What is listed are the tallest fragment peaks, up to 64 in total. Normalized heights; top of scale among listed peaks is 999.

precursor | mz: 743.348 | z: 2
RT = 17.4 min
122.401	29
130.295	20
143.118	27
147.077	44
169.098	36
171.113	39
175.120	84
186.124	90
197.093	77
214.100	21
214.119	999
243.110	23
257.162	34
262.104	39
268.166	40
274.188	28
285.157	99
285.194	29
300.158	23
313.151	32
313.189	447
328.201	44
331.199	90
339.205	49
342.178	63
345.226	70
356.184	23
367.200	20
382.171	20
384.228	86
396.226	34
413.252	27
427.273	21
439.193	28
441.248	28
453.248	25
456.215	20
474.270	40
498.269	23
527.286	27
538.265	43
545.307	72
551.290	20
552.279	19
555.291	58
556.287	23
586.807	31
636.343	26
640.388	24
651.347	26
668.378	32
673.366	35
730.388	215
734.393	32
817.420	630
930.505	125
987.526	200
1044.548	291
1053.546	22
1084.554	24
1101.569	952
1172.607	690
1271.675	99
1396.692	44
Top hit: VDPNTAAANEQLDQ - about even, 60%
Precursor neutral mass: 1484.681 Da
Fragment annotation: 147.077 y1; 197.093 b2-H2O; 262.104 y2

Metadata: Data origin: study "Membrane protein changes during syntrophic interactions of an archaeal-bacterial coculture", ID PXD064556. The study covers Nitratidesulfovibrio vulgaris str. Hildenborough and Methanococcus maripaludis S2. Experimental condition: material: whole cells; medium: CCMA medium, anaerobic, 37 °C; time: stationary phase. Protein digestion was performed with trypsin. Tandem mass spectra were obtained on Orbitrap Exploris 480 by means of HCD fragmentation.